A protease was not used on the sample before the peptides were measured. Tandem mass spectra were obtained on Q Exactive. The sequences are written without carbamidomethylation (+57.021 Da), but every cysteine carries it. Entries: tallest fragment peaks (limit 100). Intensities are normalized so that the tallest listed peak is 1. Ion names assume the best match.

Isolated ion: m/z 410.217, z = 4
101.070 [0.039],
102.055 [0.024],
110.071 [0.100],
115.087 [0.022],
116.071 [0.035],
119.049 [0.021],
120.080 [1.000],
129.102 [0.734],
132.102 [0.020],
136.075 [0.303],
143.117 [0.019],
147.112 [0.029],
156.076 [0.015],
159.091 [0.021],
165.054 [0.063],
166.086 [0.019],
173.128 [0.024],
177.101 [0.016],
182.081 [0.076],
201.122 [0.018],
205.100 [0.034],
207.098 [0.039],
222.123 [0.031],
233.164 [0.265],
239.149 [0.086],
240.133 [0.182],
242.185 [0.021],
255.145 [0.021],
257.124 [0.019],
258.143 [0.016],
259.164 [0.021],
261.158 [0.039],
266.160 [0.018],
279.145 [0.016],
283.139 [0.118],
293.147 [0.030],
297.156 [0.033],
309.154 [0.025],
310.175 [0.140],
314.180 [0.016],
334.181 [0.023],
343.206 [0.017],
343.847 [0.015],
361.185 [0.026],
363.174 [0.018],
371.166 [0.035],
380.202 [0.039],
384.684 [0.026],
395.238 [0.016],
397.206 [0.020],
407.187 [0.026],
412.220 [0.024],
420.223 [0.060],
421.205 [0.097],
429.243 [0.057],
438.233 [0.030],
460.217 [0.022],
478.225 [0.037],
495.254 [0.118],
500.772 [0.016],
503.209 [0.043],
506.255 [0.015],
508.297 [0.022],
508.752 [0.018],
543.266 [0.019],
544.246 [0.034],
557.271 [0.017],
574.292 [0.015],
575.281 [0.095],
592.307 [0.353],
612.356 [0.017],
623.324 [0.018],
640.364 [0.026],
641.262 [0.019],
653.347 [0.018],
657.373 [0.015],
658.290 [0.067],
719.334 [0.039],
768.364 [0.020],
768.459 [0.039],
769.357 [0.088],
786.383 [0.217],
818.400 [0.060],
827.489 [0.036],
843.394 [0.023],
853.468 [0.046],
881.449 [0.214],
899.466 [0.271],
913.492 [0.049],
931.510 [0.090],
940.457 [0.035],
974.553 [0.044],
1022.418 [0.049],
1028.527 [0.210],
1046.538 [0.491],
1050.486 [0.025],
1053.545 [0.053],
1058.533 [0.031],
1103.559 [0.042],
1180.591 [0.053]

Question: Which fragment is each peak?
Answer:
182.08  y1 +Y
310.18  y2 +K
438.23  y3 +Q
495.25  y4 +G
592.31  y5 +P
261.16  b2 +FL
931.51  b7
1046.54  b8 +D
293.15  y2-NH3
420.22  y3-H2O
421.21  y3-NH3
478.23  y4-NH3
575.28  y5-NH3
623.32  b5-NH3
1028.53  b8-H2O
233.16  a2
242.19  int. LK
266.16  int. HK
283.14  int. PGQ
314.18  int. GQK
380.20  int. KNH
508.30  int. KNHK
543.27  int. NHKY
544.25  int. HKYD
101.07  imm(Q)
110.07  imm(H)
120.08  imm(F)
136.08  imm(Y)

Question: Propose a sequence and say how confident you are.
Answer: FLKNHKYDPGQKY (0.99)